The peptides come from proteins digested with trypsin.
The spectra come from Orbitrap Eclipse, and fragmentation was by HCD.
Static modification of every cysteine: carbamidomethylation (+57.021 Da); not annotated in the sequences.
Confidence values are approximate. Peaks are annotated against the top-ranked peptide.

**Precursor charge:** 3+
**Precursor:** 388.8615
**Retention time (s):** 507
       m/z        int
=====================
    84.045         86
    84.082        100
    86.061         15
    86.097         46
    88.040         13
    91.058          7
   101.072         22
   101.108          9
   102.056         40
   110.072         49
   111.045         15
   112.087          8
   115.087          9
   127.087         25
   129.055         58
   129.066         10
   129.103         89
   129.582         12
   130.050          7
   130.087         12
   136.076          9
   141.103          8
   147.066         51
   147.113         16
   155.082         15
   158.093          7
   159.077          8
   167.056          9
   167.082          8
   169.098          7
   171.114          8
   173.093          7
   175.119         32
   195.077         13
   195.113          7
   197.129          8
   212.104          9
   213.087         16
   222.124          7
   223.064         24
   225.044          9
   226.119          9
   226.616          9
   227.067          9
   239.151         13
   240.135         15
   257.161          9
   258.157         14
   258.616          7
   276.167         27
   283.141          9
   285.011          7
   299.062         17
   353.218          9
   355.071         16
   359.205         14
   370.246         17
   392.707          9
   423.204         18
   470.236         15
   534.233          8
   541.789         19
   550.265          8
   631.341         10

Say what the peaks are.
imm E-H2O (84.05); imm K-NH3 (84.08); imm L/I (86.10); imm D (88.04); imm Q (101.07); a1 (101.11); imm E (102.06); imm R-NH3 (112.09); y2-H2O++ (129.58); y1-NH3 (158.09); y1 (175.12); y3++ (212.10); b2-H2O (239.15); b2-NH3 (240.14); b2 (257.16); y2-H2O (258.16); y2 (276.17); b3-NH3 (353.22); y3-CH4SO (359.21); b3 (370.25); y3 (423.20); y4-NH3 (534.23)

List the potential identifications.
KQIEDQM[+15.9949]TR
Reliability: 98%

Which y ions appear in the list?
y1, y2 and y3.

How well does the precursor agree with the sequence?
m/z (calc) = 388.8608; error = +1.9 ppm.

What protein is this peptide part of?
Protein mono-ADP-ribosyltransferase PARP4 (PARP4, Q9UKK3), residues 1037 to 1045.